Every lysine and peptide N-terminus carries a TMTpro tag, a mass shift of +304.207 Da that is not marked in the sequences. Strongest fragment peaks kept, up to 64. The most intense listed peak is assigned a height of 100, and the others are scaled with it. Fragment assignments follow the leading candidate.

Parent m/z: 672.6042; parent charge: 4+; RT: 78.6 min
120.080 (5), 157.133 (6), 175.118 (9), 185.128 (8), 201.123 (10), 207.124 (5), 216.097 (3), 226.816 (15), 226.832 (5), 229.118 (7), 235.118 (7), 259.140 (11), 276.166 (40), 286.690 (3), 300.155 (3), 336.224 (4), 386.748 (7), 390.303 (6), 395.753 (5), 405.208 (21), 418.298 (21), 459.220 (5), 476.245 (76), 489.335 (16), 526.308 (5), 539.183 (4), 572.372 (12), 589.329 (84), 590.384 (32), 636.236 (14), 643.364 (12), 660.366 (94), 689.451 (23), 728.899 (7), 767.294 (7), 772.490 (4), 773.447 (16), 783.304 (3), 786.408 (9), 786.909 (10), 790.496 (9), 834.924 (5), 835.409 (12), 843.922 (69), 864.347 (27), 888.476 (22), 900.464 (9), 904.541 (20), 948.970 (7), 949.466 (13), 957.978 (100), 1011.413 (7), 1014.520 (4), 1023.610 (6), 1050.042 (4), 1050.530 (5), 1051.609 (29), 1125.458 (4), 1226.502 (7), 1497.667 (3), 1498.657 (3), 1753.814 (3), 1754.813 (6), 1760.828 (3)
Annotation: 120.080 imm. F, 157.133 internal-IA-CO, 175.118 y1, 185.128 internal-IA, 201.123 internal-TV, 207.124 internal-PH-CO, 216.097 internal-TN, 229.118 internal-DI, 235.118 internal-PH, 259.140 y2-NH3, 276.166 y2, 300.155 internal-DIA, 390.303 a1, 405.208 y3, 418.298 b1, 459.220 y4-NH3, 476.245 y4, 489.335 b2, 572.372 b3-H2O, 589.329 y5, 590.384 b3, 636.236 internal-PHGNDD, 643.364 b9++, 660.366 y6, 689.451 b4, 728.899 b11++, 772.490 b5-H2O, 773.447 y7, 786.408 b12++, 786.909 b12++ M+1, 790.496 b5, 834.924 b13-H2O++, 835.409 b13-NH3++, 843.922 b13++, 888.476 y8, 900.464 b14++, 904.541 b6, 948.970 b15-H2O++, 949.466 b15-H2O++ M+1, 957.978 b15++, 1014.520 b16++, 1023.610 a7, 1050.042 b17++, 1051.609 b7
Candidate peptides:
* IATVTNFPHGNDDIDIALAETR | 99%
Modified residues: only the fixed ones
Measured neutral mass: 2686.388 Da

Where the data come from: Protease: trypsin. Instrument: Orbitrap Fusion Lumos.